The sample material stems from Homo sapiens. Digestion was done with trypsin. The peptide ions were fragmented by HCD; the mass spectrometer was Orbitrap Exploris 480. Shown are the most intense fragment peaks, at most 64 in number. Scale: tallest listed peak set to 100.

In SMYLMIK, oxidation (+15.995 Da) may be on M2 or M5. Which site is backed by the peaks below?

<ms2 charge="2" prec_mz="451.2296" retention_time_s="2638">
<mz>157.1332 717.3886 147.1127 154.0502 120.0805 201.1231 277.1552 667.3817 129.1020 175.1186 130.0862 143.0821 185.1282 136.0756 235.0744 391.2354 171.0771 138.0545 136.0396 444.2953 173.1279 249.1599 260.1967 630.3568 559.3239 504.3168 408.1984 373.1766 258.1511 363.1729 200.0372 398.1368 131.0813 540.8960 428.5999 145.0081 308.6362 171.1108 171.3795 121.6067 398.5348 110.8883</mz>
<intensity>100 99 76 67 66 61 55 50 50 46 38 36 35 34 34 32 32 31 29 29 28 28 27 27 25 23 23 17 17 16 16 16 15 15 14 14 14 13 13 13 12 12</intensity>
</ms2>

b2 at 235.0744, y3 at 391.2354 and y5 at 667.3817 can be matched with the modification on M2, but not with it on M5. The peptide is SM(ox)YLMIK, with the modification on M2.

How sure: confident
Peak identities: 147.11 y1, 260.20 y2, 391.24 y3, 504.32 y4, 667.38 y5, 235.07 b2, 398.14 b3, 129.10 y1-18, 130.09 y1-17, 171.08 b2-64, 136.08 imm(Y)